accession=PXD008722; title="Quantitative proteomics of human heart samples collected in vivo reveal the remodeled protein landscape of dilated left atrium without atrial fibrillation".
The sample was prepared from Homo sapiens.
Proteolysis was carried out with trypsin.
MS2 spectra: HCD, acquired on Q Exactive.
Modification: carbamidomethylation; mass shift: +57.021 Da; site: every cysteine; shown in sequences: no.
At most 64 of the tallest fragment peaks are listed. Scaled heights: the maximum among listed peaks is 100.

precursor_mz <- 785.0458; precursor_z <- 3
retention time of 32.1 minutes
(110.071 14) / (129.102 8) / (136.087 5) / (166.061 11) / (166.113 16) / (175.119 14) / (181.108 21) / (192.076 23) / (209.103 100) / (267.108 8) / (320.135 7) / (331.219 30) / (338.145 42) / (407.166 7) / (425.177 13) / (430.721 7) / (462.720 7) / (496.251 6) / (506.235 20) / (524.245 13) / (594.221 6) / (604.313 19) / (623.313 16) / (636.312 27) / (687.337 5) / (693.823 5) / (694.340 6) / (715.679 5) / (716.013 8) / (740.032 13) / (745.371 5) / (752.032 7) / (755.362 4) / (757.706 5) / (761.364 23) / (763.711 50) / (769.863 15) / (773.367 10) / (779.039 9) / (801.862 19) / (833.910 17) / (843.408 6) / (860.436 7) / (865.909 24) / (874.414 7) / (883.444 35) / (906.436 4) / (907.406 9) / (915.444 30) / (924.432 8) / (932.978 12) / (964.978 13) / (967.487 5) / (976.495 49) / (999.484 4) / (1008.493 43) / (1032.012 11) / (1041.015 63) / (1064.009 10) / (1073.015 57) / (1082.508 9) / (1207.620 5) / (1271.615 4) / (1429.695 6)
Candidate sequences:
1. AHESVVKSEDFSLPAYM[+15.9949]DRR, probability 99%
PTMs: oxidation on M17 | Calculated monoisotopic mass: 2352.1168 Da | Cleavages seen: 12 of 19 | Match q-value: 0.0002 | From protein: Cytochrome c oxidase subunit 4 isoform 1, mitochondrial (COX4I1, P13073) | Observed mass: 2352.116 Da | Order taken from the database: S8-E9, F11-L13, P14-D18
Ion assignments:
(110.071 14) [immonium H] / (129.102 8) [n/a] / (136.087 5) [n/a] / (166.061 11) [n/a] / (166.113 16) [y2(2+)] / (175.119 14) [y1] / (181.108 21) [a2] / (192.076 23) [n/a] / (209.103 100) [b2] / (267.108 8) [internal-HE] / (320.135 7) [b3-H2O] / (331.219 30) [y2] / (338.145 42) [b3] / (407.166 7) [b4-H2O] / (425.177 13) [b4] / (430.721 7) [y7-CH4SO(2+)] / (462.720 7) [y7(2+)] / (496.251 6) [a5] / (506.235 20) [b5-H2O] / (524.245 13) [b5] / (594.221 6) [internal-PAYM[+15.9949]D] / (604.313 19) [y10-CH4SO(2+)] / (623.313 16) [b6] / (636.312 27) [y10(2+)] / (687.337 5) [n/a] / (693.823 5) [y11(2+)] / (694.340 6) [n/a] / (715.679 5) [y18(3+)] / (716.013 8) [y18(3+) iso1] / (740.032 13) [n/a] / (745.371 5) [n/a] / (752.032 7) [n/a] / (755.362 4) [b14-NH3(2+)] / (757.706 5) [n/a] / (761.364 23) [y19(3+)] / (763.711 50) [p-CH4SO(3+)] / (769.863 15) [y13-CH4SO(2+)] / (773.367 10) [n/a] / (779.039 9) [p-H2O(3+)] / (801.862 19) [y13(2+)] / (833.910 17) [y14-CH4SO(2+)] / (843.408 6) [n/a] / (860.436 7) [y7-CH4SO] / (865.909 24) [y14(2+)] / (874.414 7) [n/a] / (883.444 35) [y15-CH4SO(2+)] / (906.436 4) [n/a] / (907.406 9) [y7-NH3] / (915.444 30) [y15(2+)] / (924.432 8) [y7] / (932.978 12) [y16-CH4SO(2+)] / (964.978 13) [y16(2+)] / (967.487 5) [b9] / (976.495 49) [y17-CH4SO(2+)] / (999.484 4) [y17-H2O(2+)] / (1008.493 43) [y17(2+)] / (1032.012 11) [n/a] / (1041.015 63) [y18-CH4SO(2+)] / (1064.009 10) [y18-H2O(2+)] / (1073.015 57) [y18(2+)] / (1082.508 9) [b10] / (1207.620 5) [y10-CH4SO] / (1271.615 4) [y10] / (1429.695 6) [b13]